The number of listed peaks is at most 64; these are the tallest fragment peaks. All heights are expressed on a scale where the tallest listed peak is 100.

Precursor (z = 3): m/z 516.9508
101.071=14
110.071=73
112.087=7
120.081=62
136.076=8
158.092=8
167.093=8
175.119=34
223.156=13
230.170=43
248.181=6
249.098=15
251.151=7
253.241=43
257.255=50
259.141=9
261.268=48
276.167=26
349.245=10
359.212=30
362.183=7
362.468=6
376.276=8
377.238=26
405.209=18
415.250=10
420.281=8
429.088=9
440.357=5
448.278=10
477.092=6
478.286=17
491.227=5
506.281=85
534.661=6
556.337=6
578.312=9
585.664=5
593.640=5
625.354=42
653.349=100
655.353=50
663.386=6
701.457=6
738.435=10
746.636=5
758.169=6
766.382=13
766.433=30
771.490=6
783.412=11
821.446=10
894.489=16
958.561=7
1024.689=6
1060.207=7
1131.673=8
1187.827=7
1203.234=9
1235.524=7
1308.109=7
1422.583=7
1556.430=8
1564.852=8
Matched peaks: {"y1 +R": 175.119, "y2 +T": 276.167, "y3 +E": 405.209, "y5 +HL": 655.353, "y6 +Q": 783.412, "b1 +(+229.16)-E": 359.212, "b2 +F": 506.281, "b3 +F": 653.349, "b4 +L": 766.433, "b5 +Q": 894.489, "y1-NH3": 158.092, "y2-NH3": 259.141, "y6-NH3": 766.382, "a2": 478.286, "a3": 625.354, "a4": 738.435, "internal-HL-CO": 223.156, "internal-HL": 251.151, "imm. Q": 101.071, "imm. H": 110.071, "imm. R-NH3": 112.087, "imm. F": 120.081, "tag ion": 230.170}
Proposed peptide: (+229.16)-EFFLQHLETR 99%
PTMs: a TMT 6/10/11-plex tag on the N-terminus
Formula: C69[13C]4H110N17[15N]O19
Precursor mass error: +0.4 ppm
Explained intensity: 62%
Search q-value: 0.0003
Precursor neutral mass: 1547.831 Da

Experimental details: organism=Mytilus galloprovincialis. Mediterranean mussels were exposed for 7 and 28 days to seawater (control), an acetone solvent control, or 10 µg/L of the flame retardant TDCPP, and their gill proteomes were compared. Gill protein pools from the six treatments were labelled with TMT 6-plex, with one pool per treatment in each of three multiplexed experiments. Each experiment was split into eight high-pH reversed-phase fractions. Experimental condition: run type: fraction series; material: gills; mixed conditions: control, solvent control (acetone) and TDCPP 10 µg/L at 7 and 28 days; extract: high pH reversed-phase peptide fraction; fraction: fraction 6. The sample was digested using trypsin. Spectra were acquired on LTQ Orbitrap Elite.